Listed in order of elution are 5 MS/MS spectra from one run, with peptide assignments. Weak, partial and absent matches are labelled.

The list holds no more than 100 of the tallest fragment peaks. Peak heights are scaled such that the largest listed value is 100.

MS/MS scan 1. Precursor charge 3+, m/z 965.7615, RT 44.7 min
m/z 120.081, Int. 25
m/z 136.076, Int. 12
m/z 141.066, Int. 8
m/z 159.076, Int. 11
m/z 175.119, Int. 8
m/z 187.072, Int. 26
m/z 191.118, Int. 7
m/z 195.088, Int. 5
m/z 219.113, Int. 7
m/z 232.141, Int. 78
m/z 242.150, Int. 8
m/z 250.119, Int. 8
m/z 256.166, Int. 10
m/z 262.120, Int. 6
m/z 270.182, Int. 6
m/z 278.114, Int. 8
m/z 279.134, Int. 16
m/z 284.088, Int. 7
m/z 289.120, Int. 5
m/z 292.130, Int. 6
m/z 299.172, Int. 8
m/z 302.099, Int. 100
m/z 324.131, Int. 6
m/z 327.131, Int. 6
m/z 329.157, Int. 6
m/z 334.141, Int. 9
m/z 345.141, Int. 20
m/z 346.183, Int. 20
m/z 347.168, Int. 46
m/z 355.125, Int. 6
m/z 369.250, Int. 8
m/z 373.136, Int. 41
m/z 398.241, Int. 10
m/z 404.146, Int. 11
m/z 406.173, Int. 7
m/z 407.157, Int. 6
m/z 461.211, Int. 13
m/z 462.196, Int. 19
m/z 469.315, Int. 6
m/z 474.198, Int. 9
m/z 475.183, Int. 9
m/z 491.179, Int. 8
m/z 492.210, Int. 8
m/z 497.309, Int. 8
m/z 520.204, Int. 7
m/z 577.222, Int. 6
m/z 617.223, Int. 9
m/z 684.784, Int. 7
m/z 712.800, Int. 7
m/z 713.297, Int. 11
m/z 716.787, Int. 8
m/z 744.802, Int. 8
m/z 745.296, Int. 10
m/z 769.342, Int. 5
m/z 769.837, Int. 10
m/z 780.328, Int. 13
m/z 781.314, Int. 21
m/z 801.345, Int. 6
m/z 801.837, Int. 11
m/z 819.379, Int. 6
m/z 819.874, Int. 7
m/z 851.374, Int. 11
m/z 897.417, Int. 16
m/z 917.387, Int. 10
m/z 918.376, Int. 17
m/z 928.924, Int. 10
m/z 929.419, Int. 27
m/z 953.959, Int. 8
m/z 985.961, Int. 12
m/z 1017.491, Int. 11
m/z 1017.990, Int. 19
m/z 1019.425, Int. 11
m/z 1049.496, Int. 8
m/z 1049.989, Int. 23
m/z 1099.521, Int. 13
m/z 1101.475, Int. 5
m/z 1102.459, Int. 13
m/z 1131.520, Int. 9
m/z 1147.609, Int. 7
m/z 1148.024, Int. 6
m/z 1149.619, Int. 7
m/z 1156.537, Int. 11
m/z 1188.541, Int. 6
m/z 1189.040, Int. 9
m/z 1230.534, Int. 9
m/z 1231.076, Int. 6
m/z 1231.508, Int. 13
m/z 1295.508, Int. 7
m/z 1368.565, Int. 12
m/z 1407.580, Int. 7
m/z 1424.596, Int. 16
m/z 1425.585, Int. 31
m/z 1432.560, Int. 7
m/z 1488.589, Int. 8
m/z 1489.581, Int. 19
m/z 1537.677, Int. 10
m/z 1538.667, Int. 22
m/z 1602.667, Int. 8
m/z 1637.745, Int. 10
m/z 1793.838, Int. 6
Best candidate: ADDAFNYGAIGVVIGHEM(ox)THGFDDN(deam)GR (98%)
Peak annotations:
m/z 120.081: immonium F
m/z 136.076: immonium Y
m/z 159.076: a2
m/z 175.119: y1
m/z 187.072: b2
m/z 191.118: internal AF-CO
m/z 195.088: internal GH
m/z 219.113: internal AF
m/z 232.141: y2
m/z 242.150: internal GAI
m/z 250.119: internal NY-CO
m/z 256.166: internal GVV
m/z 262.120: internal FN
m/z 270.182: internal IGV
m/z 278.114: internal NY
m/z 284.088: b3-H2O
m/z 289.120: y5²⁺
m/z 292.130: internal YGA
m/z 299.172: internal GAIG
m/z 302.099: b3
m/z 324.131: internal GHE
m/z 329.157: y3-H2O
m/z 334.141: internal DAF
m/z 345.141: a4
m/z 347.168: y3
m/z 355.125: b4-H2O
m/z 369.250: internal IGVV
m/z 373.136: b4
m/z 406.173: internal NYGA
m/z 462.196: y4
m/z 492.210: a5
m/z 520.204: b5
m/z 577.222: y5
m/z 617.223: b6-NH3
m/z 684.784: y12-CH4SO²⁺
m/z 713.297: y13-CH4SO²⁺
m/z 716.787: y12²⁺
m/z 745.296: y13²⁺
m/z 769.837: y14-CH4SO²⁺
m/z 781.314: y7
m/z 801.837: y14²⁺
m/z 851.374: y15²⁺
m/z 897.417: y17-CH4SO²⁺
m/z 918.376: y8
m/z 929.419: y17²⁺
m/z 953.959: y18-CH4SO²⁺
m/z 985.961: y18²⁺
m/z 1017.990: y20-CH4SO²⁺
m/z 1019.425: y9
m/z 1049.989: y20²⁺
m/z 1099.521: y21-CH4SO²⁺
m/z 1102.459: y10-CH4SO
m/z 1131.520: y21²⁺
m/z 1156.537: y22-CH4SO²⁺
m/z 1188.541: y22²⁺
m/z 1189.040: y22²⁺ 13C
m/z 1231.508: y11-CH4SO
m/z 1295.508: y11
m/z 1368.565: y12-CH4SO
m/z 1425.585: y13-CH4SO
m/z 1432.560: y12
m/z 1489.581: y13
m/z 1538.667: y14-CH4SO
m/z 1602.667: y14
m/z 1637.745: y15-CH4SO
m/z 1793.838: y17-CH4SO

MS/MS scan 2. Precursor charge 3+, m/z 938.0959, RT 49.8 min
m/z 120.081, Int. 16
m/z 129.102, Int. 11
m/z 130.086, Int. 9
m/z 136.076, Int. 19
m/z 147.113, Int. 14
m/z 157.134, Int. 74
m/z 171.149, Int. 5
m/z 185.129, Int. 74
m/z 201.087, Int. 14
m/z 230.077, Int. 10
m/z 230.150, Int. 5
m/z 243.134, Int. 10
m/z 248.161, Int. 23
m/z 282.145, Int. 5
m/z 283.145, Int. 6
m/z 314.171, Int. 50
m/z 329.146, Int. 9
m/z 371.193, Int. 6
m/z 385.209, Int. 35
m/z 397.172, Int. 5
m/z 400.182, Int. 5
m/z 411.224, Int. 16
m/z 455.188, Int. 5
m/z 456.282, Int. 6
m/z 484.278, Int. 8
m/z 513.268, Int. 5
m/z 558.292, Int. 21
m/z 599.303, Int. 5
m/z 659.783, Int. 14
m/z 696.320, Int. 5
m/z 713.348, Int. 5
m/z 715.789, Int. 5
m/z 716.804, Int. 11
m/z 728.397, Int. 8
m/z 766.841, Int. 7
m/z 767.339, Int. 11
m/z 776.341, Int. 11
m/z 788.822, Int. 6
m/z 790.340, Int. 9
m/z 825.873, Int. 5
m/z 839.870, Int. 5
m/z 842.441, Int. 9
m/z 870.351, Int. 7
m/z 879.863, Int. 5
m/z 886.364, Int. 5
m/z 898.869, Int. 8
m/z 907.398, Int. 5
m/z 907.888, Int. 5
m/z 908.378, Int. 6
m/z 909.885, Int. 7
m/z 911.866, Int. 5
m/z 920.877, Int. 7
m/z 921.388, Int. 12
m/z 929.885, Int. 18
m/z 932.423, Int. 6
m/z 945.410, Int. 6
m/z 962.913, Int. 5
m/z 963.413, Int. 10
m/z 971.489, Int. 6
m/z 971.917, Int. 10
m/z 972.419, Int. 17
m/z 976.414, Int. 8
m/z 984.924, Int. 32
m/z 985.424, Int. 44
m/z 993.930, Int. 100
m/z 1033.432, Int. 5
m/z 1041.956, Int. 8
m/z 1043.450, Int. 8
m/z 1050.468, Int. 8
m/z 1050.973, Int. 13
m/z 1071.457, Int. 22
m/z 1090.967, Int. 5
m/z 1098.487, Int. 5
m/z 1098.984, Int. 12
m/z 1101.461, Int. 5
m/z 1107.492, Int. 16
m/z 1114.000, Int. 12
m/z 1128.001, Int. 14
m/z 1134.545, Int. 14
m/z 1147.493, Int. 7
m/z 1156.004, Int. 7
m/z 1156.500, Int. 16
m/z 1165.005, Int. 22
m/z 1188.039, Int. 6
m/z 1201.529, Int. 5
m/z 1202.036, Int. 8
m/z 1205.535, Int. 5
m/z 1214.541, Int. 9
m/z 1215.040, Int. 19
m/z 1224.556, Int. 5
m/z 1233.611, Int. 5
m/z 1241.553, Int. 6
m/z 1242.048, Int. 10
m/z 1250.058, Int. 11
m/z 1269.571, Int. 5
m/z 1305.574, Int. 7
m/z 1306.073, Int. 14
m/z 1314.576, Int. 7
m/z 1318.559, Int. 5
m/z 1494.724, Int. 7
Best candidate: ALEAVDNIPAGGGDNFVYENGIFYTK, carrying a calcium ion in place of two protons (+37.947 Da) at an undetermined site (90%)
Peak annotations:
m/z 120.081: immonium F
m/z 129.102: y1-H2O
m/z 130.086: y1-NH3
m/z 136.076: immonium Y
m/z 147.113: y1
m/z 157.134: a2
m/z 185.129: b2
m/z 201.087: internal EA
m/z 230.077: internal DN
m/z 230.150: y2-H2O
m/z 243.134: internal LE
m/z 248.161: y2
m/z 314.171: b3
m/z 329.146: internal VDN
m/z 385.209: b4
m/z 400.182: internal AVDN
m/z 411.224: y3
m/z 456.282: a5
m/z 484.278: b5
m/z 558.292: y4
m/z 599.303: b6
m/z 696.320: b7-NH3
m/z 713.348: b7
m/z 728.397: y6
m/z 842.441: y7
m/z 909.885: y16²⁺
m/z 932.423: precursor-NH3³⁺
m/z 945.410: y17²⁺
m/z 971.489: y8
m/z 984.924: y18-H2O²⁺
m/z 985.424: y18-NH3²⁺
m/z 993.930: y18²⁺
m/z 1041.956: y19-NH3²⁺
m/z 1050.468: y19²⁺
m/z 1050.973: y19²⁺ 13C
m/z 1098.487: y20-H2O²⁺
m/z 1098.984: y20-NH3²⁺
m/z 1107.492: y20²⁺
m/z 1134.545: y9
m/z 1156.004: y21-H2O²⁺
m/z 1156.500: y21-NH3²⁺
m/z 1165.005: y21²⁺
m/z 1205.535: y22-H2O²⁺
m/z 1214.541: y22²⁺
m/z 1215.040: y22²⁺ 13C
m/z 1233.611: y10
m/z 1241.553: y23-NH3²⁺
m/z 1242.048: y23-NH3²⁺ 13C
m/z 1250.058: y23²⁺
m/z 1305.574: y24-H2O²⁺
m/z 1306.073: y24-NH3²⁺
m/z 1314.576: y24²⁺
m/z 1318.559: b14
m/z 1494.724: y12

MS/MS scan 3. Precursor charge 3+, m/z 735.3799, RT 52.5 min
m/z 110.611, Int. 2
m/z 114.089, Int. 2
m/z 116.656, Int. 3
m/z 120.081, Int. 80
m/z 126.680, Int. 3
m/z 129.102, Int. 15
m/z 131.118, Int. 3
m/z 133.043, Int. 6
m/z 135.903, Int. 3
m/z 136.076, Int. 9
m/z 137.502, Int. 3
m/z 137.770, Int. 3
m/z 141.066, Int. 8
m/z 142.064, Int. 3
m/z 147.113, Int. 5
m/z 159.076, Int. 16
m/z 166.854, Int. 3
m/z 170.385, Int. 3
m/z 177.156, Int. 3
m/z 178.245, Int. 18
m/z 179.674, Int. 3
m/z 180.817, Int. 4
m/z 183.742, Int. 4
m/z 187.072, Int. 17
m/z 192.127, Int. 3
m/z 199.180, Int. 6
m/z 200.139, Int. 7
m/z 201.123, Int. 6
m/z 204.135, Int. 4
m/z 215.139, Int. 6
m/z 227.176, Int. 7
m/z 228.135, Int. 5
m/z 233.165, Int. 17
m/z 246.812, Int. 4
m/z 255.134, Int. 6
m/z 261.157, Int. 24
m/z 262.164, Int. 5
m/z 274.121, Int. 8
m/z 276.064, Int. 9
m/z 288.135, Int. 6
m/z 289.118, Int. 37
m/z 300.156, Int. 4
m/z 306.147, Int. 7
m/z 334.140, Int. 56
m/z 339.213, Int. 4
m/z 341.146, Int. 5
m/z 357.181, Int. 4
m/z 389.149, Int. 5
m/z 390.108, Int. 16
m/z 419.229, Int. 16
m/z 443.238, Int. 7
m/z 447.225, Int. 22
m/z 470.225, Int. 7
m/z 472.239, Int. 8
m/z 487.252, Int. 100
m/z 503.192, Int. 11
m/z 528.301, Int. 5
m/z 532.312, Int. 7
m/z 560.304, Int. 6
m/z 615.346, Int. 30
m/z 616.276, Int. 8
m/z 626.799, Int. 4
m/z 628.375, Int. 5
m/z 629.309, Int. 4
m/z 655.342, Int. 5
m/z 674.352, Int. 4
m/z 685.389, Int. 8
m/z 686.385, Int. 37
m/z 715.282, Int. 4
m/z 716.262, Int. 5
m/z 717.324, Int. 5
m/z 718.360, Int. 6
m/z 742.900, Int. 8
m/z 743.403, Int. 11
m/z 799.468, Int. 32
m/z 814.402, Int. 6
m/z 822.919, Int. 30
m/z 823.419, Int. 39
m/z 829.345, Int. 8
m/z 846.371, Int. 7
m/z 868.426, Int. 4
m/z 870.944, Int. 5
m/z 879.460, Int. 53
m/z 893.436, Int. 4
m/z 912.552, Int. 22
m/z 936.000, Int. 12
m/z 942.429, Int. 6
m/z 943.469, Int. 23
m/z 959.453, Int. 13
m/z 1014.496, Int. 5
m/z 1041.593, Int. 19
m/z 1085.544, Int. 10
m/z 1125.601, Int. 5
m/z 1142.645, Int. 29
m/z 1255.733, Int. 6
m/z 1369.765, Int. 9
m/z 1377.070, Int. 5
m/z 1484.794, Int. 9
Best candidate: N(deam)AFLLC(cam)DNLTEIIAKPENK (98%)
Peak annotations:
m/z 120.081: immonium F
m/z 129.102: y1-H2O
m/z 133.043: immonium C(cam)
m/z 147.113: y1
m/z 159.076: a2
m/z 187.072: b2
m/z 199.180: internal LL-CO
m/z 200.139: internal AK
m/z 215.139: internal LT
m/z 227.176: internal LL
m/z 228.135: internal NL
m/z 261.157: y2
m/z 274.121: internal LC(cam)
m/z 276.064: internal C(cam)D
m/z 306.147: a3
m/z 334.140: b3
m/z 341.146: internal PEN
m/z 389.149: internal LC(cam)D
m/z 390.108: internal C(cam)DN
m/z 419.229: a4
m/z 447.225: b4
m/z 470.225: y4-NH3
m/z 487.252: y4
m/z 503.192: internal LC(cam)DN
m/z 532.312: a5
m/z 560.304: b5
m/z 615.346: y5
m/z 685.389: y12²⁺
m/z 686.385: y6
m/z 742.900: y13²⁺
m/z 743.403: y13²⁺ 13C
m/z 799.468: y7
m/z 814.402: y14-NH3²⁺
m/z 822.919: y14²⁺
m/z 823.419: y14²⁺ 13C
m/z 870.944: y15-NH3²⁺
m/z 879.460: y15²⁺
m/z 912.552: y8
m/z 936.000: y16²⁺
m/z 1041.593: y9
m/z 1142.645: y10
m/z 1255.733: y11
m/z 1369.765: y12
m/z 1484.794: y13

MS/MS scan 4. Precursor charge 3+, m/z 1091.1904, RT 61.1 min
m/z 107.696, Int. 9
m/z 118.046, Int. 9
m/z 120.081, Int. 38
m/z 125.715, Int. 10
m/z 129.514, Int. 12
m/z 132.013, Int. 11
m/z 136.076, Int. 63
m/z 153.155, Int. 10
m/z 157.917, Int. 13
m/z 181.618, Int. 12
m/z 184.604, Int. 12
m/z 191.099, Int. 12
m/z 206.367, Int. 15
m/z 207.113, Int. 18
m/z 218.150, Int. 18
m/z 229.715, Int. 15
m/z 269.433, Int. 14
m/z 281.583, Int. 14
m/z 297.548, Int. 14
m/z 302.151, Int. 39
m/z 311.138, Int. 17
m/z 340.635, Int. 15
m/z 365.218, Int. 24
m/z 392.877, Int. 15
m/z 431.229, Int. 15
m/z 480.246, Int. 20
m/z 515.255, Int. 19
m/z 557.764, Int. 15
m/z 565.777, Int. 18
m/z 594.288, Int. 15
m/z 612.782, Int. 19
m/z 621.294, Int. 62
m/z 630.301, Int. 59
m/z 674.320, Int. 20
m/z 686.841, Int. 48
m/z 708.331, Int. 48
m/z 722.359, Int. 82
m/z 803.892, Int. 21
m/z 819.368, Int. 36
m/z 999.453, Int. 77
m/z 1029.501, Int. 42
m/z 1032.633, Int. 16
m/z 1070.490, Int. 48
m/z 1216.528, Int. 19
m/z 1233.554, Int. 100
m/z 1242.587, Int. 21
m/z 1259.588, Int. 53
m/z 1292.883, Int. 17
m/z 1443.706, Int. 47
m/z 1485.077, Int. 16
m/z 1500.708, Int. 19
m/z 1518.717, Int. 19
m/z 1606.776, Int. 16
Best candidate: (+26)-FKEQDQNLTEIAYFATIYAYQNNDFAK (75%)
Peak annotations:
m/z 120.081: immonium F
m/z 136.076: immonium Y
m/z 207.113: b3-H2O²⁺
m/z 218.150: y2
m/z 311.138: internal YF
m/z 365.218: y3
m/z 431.229: b3
m/z 480.246: y4
m/z 515.255: b8²⁺
m/z 565.777: b9²⁺
m/z 594.288: y5
m/z 621.294: b10-H2O²⁺
m/z 630.301: b10²⁺
m/z 674.320: b5
m/z 686.841: b11²⁺
m/z 708.331: y6
m/z 722.359: b12²⁺
m/z 803.892: b13²⁺
m/z 819.368: y7-NH3
m/z 999.453: y8
m/z 1029.501: b8
m/z 1070.490: y9
m/z 1216.528: y10-NH3
m/z 1233.554: y10
m/z 1259.588: b10
m/z 1443.706: b12
m/z 1500.708: y13-H2O
m/z 1518.717: y13
m/z 1606.776: b13

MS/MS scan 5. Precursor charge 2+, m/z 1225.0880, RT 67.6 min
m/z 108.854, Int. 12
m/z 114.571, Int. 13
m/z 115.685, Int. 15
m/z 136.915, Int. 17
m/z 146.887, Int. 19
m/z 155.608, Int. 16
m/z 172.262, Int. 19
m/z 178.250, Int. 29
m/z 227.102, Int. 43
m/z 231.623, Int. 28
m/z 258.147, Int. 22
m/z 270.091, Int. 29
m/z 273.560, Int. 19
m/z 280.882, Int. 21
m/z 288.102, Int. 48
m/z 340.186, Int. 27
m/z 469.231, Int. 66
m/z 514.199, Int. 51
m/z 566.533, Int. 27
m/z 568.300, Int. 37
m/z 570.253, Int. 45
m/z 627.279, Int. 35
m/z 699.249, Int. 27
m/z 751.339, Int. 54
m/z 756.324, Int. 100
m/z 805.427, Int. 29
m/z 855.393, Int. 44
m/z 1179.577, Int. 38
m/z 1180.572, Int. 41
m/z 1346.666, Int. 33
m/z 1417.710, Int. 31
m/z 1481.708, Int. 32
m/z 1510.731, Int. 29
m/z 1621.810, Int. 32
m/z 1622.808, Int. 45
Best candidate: (ac)-MNPELEVLAC(cam)AGM(ox)GLTELDLSK (40%)
Peak annotations:
m/z 270.091: b2-H2O
m/z 288.102: b2
m/z 340.186: internal PEL
m/z 469.231: internal PELE
m/z 514.199: b4
m/z 568.300: internal PELEV
m/z 627.279: b5
m/z 756.324: b6
m/z 805.427: y7
m/z 855.393: b7
m/z 1179.577: y11
m/z 1180.572: y11 13C
m/z 1346.666: y13-CH4SO
m/z 1481.708: y14

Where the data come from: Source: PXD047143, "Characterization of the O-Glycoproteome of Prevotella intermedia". Organism: Prevotella intermedia ATCC 25611 = DSM 20706. Prevotella intermedia was fractionated into membrane, soluble, detergent-extracted inner membrane and outer membrane vesicle samples to characterise its O-glycoproteome. Some membrane and vesicle samples were partially deglycosylated with trifluoromethanesulfonic acid. Proteins were separated by SDS-PAGE into 12 gel segments, digested and analysed by LC-MS/MS. Cells lysed and fractionated; SDS-PAGE into 12 gel segments, in-gel trypsin digestion; Dionex UHPLC with Orbitrap Fusion Lumos, FAIMS, HCD/CID/ETD/EThcD. The digesting enzyme was trypsin. Mass spectrometer: Orbitrap Fusion Lumos.